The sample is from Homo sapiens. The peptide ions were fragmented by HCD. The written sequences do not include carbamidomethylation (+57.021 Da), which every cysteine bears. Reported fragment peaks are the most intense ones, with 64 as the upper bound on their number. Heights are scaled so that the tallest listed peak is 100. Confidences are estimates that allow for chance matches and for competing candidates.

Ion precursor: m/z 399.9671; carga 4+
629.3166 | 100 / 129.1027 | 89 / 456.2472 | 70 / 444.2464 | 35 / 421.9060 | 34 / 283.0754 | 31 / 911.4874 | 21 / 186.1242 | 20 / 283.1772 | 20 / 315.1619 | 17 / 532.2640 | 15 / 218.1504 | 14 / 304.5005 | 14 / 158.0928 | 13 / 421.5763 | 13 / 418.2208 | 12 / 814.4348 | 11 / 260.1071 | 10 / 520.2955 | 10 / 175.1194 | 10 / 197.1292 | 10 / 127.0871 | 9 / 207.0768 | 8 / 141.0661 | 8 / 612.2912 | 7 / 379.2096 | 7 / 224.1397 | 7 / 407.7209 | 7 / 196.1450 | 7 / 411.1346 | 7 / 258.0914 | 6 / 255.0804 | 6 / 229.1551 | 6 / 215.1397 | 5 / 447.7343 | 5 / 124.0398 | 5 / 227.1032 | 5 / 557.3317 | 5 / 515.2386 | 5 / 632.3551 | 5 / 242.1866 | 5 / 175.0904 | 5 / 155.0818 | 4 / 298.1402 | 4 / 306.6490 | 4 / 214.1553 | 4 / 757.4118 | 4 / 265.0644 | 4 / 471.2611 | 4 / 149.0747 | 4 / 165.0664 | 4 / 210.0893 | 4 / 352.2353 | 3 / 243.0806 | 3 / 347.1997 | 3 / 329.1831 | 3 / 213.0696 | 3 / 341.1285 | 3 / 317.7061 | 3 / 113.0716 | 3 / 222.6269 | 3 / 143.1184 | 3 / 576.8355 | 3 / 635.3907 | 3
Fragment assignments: {"127.0871": "internal PG-CO", "155.0818": "internal PG", "158.0928": "a_2", "175.1194": "y_1", "186.1242": "internal GK", "242.1866": "internal LK", "260.1071": "internal MQ", "283.1772": "internal KPG", "304.5005": "y_8+++", "306.6490": "y_5-NH3++", "315.1619": "y_5++", "347.1997": "y_9+++", "379.2096": "y_6++", "407.7209": "y_7++", "418.2208": "y_3", "447.7343": "y_8-NH3++", "456.2472": "y_8++", "471.2611": "y_12+++", "515.2386": "y_4-NH3", "520.2955": "y_9++", "532.2640": "y_4", "576.8355": "y_10++", "612.2912": "y_5-NH3", "629.3166": "y_5", "632.3551": "y_11-NH3++", "757.4118": "y_6", "814.4348": "y_7", "911.4874": "y_8"}
Match: NAMQLKPGKPNGWR, near certain
PTMs: none
Theoretical neutral mass: 1595.8355 Da
Precursor error: +2.4 ppm
Cleavages seen: 10 of 13
Species: Homo sapiens
Measured neutral mass: 1595.839 Da
Residues the ladder does not order: N1-A2, M3-Q4, G12-W13